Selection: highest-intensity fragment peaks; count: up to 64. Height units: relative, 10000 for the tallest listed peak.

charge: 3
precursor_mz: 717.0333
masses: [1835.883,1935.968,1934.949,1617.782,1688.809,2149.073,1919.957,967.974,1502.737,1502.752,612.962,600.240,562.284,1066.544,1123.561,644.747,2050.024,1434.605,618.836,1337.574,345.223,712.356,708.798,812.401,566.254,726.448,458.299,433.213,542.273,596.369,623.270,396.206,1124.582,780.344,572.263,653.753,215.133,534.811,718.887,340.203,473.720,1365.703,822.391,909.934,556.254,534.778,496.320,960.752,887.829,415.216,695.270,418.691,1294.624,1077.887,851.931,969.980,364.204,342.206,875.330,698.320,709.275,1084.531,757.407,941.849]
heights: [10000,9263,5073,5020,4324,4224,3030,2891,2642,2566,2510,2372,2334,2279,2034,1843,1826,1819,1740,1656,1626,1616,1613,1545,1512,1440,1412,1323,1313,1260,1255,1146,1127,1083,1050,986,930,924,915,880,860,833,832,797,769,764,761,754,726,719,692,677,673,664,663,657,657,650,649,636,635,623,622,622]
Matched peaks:
- y3 +VAR, 345.223
- y9, 1066.544
- y10 +G, 1123.561
- y10++, 562.284
- y11++ +L, 618.836
- y12 +E, 1365.703
- y13 +H, 1502.752
- y14 +D, 1617.782
- y15 +A, 1688.809
- y16 +F, 1835.883
- y17 +V, 1934.949
- y17++, 967.974
- b10++, 542.273
- b12 +PN, 1294.624
- b13++ +E, 712.356
- y16-NH3++, 909.934
- prec, 2149.073
- y17 isotope, 1935.968
Candidates, best first:
#1 TIVFADHELGPNEMHLVAR (0.99)
Mods: none
Monoisotopic mass: 2148.0786 Da
Intensity explained: 53%
Bond coverage: 12 of 18
Source protein: Fibrous sheath-interacting protein 2 (Fsip2, A2ARZ3)
Protein positions: 3447-3465
Observed mass: 2148.078 Da
Stretches of unproven order: T1-I2, P11-N12, M14-L16, V17-R19

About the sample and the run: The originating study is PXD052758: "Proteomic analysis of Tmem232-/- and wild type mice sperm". Organism(s): Mus musculus. Sample details: material: sperm from caudal epididymis; time: 8 weeks old; multiplexed genotypes: Tmem232 knockout and wild type. The protease used was trypsin. MS used: timsTOF Pro. The software merged each recognised isotope cluster into one peak at charge 1.